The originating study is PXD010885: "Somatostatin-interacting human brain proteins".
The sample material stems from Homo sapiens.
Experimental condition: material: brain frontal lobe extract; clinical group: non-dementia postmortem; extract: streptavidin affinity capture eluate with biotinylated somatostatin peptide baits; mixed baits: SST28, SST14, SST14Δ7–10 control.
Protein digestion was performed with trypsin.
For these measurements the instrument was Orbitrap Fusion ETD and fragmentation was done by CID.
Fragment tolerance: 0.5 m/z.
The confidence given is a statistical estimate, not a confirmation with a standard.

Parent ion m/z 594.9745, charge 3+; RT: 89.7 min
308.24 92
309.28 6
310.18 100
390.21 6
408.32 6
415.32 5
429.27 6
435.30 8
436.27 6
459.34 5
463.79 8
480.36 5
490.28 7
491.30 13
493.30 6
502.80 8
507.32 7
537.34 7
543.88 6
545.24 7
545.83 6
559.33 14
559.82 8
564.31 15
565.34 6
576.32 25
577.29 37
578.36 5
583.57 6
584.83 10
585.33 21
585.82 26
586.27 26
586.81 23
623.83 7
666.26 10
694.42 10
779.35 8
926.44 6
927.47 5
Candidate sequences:
#1 K(itraq8)NFYFLEM(ox)NTR - 0.80
#2 (itraq8)-KNFYFLEM(ox)NTR - 0.05
Organism: Homo sapiens
Precursor neutral mass: 1781.902 Da
Fragment ions under the best match: 429.27 is b4(2+), 463.79 is y7(2+), 502.80 is b5(2+), 537.34 is y4, 545.24 is y8(2+), 559.33 is b6(2+), 623.83 is b7(2+), 666.26 is y5, 694.42 is b3, 779.35 is y6, 926.44 is y7